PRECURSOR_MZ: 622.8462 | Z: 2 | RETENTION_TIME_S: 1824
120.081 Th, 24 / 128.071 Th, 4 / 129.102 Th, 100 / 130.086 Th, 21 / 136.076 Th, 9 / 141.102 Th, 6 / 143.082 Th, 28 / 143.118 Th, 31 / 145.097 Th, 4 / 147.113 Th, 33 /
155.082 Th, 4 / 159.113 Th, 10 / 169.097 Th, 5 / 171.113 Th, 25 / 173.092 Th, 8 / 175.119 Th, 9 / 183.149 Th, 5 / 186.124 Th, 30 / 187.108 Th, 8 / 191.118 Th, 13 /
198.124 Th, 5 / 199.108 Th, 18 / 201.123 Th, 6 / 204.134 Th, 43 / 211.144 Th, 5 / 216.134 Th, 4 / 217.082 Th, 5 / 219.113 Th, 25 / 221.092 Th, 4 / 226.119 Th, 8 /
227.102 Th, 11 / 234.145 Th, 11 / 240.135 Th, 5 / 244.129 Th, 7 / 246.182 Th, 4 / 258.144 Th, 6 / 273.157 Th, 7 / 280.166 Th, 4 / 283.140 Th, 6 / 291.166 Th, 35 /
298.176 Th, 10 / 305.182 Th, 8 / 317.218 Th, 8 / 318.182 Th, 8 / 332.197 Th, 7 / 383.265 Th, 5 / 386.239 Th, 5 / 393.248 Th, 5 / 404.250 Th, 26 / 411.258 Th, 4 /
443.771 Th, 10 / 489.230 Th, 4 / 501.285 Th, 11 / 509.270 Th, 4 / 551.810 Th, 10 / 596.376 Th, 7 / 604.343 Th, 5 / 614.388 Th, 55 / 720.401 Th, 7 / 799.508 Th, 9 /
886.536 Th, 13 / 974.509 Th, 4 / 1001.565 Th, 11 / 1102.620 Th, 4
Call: AATN[Deamidated]SGKPLSLGK (confident, 99%)
Modifications: deamidation on N4
Elemental formula: C53H93N15O19
Calculated monoisotopic mass: 1243.6772 Da
Share of listed intensity explained: 58%
Bonds covered: 9 of 12
Order not shown by the fragments: G6-K7, P8-L9
Marked peaks: y1 at 147.11, y2 at 204.13, y3 at 317.22, y4 at 404.25, y6 at 614.39, y8 at 799.51, y9 at 886.54, y9^2 at 443.77, y10 at 1001.57, y10^2 at 501.29, y11 at 1102.62, y11^2 at 551.81, b2 at 143.08, b3 at 244.13, y1-H2O at 129.10, y1-NH3 at 130.09, y2-H2O at 186.12, y2-NH3 at 187.11, y4-H2O at 386.24, y6-H2O at 596.38, b3-H2O at 226.12, a3 at 216.13, SLG-H2O internal at 240.14, SLG internal at 258.14, SGK internal at 273.16, PLS-H2O internal at 280.17, PLS internal at 298.18, PLSL internal at 411.26

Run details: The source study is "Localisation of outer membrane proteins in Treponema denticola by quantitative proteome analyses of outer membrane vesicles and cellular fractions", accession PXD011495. Sample from Treponema denticola ATCC 35405. Recorded for this sample: strain: ATCC 35405. The digestion used trypsin. Spectra were acquired on Q Exactive.